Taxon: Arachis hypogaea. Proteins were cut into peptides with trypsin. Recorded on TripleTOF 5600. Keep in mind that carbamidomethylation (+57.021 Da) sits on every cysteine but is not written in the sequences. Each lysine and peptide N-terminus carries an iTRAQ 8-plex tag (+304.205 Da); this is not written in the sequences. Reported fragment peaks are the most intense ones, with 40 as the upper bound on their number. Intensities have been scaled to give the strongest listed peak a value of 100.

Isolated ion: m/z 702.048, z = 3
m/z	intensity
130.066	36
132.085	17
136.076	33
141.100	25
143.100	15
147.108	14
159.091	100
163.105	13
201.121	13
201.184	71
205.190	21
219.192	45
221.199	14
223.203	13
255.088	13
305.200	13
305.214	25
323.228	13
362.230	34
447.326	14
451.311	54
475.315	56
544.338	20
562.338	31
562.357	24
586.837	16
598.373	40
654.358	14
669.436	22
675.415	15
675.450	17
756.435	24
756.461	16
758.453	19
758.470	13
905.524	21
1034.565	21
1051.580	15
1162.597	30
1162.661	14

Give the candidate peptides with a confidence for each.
{"GISLTEEQWSAFK": "99%"}

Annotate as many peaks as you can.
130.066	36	unknown
132.085	17	unknown
136.076	33	unknown
141.100	25	unknown
143.100	15	unknown
147.108	14	unknown
159.091	100	immonium W
163.105	13	unknown
201.121	13	unknown
201.184	71	unknown
205.190	21	unknown
219.192	45	unknown
221.199	14	unknown
223.203	13	unknown
255.088	13	unknown
305.200	13	unknown
305.214	25	cleaved tag
323.228	13	unknown
362.230	34	b1
447.326	14	a2
451.311	54	y1
475.315	56	b2
544.338	20	b3-H2O
562.338	31	unknown
562.357	24	b3
586.837	16	unknown
598.373	40	unknown
654.358	14	unknown
669.436	22	y3
675.415	15	unknown
675.450	17	unknown
756.435	24	unknown
756.461	16	y4
758.453	19	unknown
758.470	13	b5-H2O
905.524	21	b6
1034.565	21	b7
1051.580	15	unknown
1162.597	30	unknown
1162.661	14	unknown